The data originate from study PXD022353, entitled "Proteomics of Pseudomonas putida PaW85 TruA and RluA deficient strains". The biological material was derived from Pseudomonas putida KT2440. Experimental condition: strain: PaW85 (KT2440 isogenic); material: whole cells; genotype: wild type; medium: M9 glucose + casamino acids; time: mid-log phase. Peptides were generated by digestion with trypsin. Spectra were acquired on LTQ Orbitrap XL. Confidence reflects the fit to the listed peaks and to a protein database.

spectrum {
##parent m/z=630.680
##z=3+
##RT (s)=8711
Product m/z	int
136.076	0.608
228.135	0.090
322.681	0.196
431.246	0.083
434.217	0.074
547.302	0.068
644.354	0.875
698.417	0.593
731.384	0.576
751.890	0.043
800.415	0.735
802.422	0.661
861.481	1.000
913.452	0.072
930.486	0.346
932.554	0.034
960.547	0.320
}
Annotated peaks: 136.076 (Y immonium), 228.135 (internal VQ), 322.681 (y5(2+)), 431.246 (b7(2+)), 434.217 (y3), 547.302 (y4), 644.354 (y5), 698.417 (b6), 731.384 (y6), 802.422 (y7), 861.481 (b7), 913.452 (y8-17), 930.486 (y8), 932.554 (a8), 960.547 (b8)
Call: ERLVTVYVQASPLVC[Carbamidomethyl]R, 0.99
Modified residues: carbamidomethylation on C15
Intensity explained: 88%
Cleavages seen: 8 of 15
From protein: Sulfate adenylyltransferase subunit 1 (cysNC, Q88NA8)
Position in protein: 562-577